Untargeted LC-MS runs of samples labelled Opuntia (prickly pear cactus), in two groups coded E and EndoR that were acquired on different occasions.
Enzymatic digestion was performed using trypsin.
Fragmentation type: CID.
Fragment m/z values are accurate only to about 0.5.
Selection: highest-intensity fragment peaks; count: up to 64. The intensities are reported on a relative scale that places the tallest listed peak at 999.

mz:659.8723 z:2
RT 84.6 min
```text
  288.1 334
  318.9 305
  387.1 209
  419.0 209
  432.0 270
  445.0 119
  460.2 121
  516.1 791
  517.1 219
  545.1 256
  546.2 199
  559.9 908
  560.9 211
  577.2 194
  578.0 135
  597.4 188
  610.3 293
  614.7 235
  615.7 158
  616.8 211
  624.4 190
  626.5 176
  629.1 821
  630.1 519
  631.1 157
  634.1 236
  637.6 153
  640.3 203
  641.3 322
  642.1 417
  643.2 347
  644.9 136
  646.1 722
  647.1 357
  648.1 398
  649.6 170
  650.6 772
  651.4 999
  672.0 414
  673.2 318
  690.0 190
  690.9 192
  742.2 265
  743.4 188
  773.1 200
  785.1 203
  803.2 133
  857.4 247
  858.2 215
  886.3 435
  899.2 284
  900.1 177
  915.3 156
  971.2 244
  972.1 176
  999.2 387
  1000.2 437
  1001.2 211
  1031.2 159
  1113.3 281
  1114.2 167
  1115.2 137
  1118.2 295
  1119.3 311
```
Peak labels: y_2 288.1 | y_3 387.1 | b_4-NH3 445.0 | y_4 516.1 | y_4 isotope 517.1 | y_9++ or b_5-NH3 559.9 | b_5 577.2 | y_10++ 610.3 | y_5 629.1 | precursor-H2O++ 650.6 | b_6 690.0 | y_6 742.2 | b_7-H2O 785.1 | b_7 803.2 | y_7 857.4 | b_8-NH3 915.3 | y_8 971.2 | y_8 isotope 972.1 | b_9 1031.2 | y_9 1118.2
Top candidate: VTFNDILEVLR (0.99)
Modified residues: none
Elemental formula: C60H99N15O18
Calculated mass: 1317.7293 Da
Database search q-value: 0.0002
Observed mass: 1317.730 Da